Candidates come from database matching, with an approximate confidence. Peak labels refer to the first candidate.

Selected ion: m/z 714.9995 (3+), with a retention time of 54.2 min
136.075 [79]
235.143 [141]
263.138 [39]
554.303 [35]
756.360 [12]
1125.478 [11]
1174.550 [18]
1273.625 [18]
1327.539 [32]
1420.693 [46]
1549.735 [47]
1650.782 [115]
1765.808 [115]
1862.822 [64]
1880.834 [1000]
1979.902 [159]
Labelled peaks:
- y13, 1549.74
- y14 +T, 1650.78
- y15 +D, 1765.81
- y16 +D, 1880.83
- y17 +V, 1979.90
- b2 +YV, 263.14
- y16-H2O, 1862.82
- a2, 235.14
- imm Y, 136.08
Candidate sequences:
- YVDDTQFVRFDSDAPDPR	0.90
Modifications: none
Calculated mass: 2141.9654 Da
Precursor error: +5.2 ppm
Backbone bonds with an ion: 5 of 17
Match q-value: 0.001
Neutral mass: 2141.977 Da
Residues whose order the peaks leave open: Q6-R18

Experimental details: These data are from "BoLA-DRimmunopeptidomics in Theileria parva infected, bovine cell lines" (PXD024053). Organism(s): Bos taurus. The samples were not digested with a protease.